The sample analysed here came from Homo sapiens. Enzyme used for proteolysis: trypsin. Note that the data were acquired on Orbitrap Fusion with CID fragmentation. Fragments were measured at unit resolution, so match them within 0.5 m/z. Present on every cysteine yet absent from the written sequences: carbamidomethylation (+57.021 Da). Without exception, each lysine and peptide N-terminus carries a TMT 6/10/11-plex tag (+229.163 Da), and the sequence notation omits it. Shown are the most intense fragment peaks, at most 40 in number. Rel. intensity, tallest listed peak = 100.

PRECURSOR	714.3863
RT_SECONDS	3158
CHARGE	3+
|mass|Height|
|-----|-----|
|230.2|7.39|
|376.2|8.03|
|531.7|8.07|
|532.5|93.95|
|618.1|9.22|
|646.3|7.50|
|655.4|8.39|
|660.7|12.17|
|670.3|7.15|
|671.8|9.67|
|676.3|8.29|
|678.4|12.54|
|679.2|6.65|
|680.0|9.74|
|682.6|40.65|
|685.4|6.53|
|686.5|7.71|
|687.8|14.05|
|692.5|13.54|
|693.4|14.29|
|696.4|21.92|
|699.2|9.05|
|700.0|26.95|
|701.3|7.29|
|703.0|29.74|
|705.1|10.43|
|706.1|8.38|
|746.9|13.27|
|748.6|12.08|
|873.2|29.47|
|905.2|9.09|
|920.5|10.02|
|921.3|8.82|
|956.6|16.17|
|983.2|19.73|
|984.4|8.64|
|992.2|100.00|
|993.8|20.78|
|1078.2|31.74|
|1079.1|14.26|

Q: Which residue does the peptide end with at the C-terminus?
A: Residue: lysine (K).

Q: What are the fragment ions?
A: 376.2 is y1, 532.5 is y5²⁺, 748.6 is y9²⁺, 646.3 is b4, 703.0 is b5, 1078.2 is b8, 746.9 is b10²⁺, 618.1 is a4, 1079.1 is b8 13C

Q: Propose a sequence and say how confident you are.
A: AACNGPYDGKWSK [99%]